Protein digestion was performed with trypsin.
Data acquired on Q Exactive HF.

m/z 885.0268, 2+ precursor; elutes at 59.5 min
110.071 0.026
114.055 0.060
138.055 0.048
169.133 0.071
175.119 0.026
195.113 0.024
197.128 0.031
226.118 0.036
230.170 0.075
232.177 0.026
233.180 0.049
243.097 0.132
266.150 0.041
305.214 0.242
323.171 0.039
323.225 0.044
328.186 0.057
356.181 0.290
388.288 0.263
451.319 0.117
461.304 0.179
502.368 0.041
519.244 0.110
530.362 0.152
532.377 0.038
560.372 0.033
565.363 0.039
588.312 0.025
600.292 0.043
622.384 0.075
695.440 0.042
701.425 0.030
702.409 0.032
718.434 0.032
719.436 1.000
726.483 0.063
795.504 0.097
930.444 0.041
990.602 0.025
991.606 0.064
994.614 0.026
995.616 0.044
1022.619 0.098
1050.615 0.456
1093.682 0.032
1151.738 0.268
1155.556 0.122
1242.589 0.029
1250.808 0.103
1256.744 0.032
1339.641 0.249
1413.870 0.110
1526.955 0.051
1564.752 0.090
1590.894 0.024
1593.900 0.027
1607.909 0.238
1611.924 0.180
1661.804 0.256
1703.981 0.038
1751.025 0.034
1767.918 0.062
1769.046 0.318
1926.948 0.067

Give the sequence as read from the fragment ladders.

Charge 2+ and m/z 885.0268 put the neutral mass of the precursor at 1768.039 Da.

The y series goes from the C-terminus, and its starting value is water plus a proton (19.018):
y1 451.319: +432.301 = K(+304.21)
y2 565.363: +114.044 = N
y3 622.384: +57.021 = G
y4 719.436: +97.052 = P
y5 1151.738: +432.302 = K(+304.21)
y6 1250.808: +99.070 = V
y7 1413.870: +163.062 = Y
y8 1526.955: +113.085 = L/I
From the final y ion to the full peptide (MH+): 242.09 = tentatively N + Q, order unknown

b series from the N-terminal end, starting value H+ (1.007):
b1 114.055: +113.048 = A with the terminal +42.01
b2 243.097: +129.042 = E
b3 356.181: +113.084 = L/I
b4 519.244: +163.063 = Y
b6 1050.615: +531.371 = tentatively K(+304.21) + V, order unknown

[Acetyl]-AELYVK[TMTpro]PGNK[TMTpro], calculated mass 1768.038 Da, is the peptide that was matched. The mass differences alone cannot distinguish L from I.

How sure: 99%
Peak assignments:
ion	m/z
y1	451.319
y2	565.363
y3	622.384
y4	719.436
y5	1151.738
y6	1250.808
y7	1413.870
y8	1526.955
b1	114.055
b2	243.097
b3	356.181
b4	519.244
b6	1050.615
y4-H2O	701.425
y4-NH3	702.409
a3	328.186
a6	1022.619
p	1769.046
int(K[TMTpro]P-CO)	502.368
int(K[TMTpro]P)	530.362
int(VK[TMTpro])	532.377
int(YVK[TMTpro])	695.440
tag ion	305.214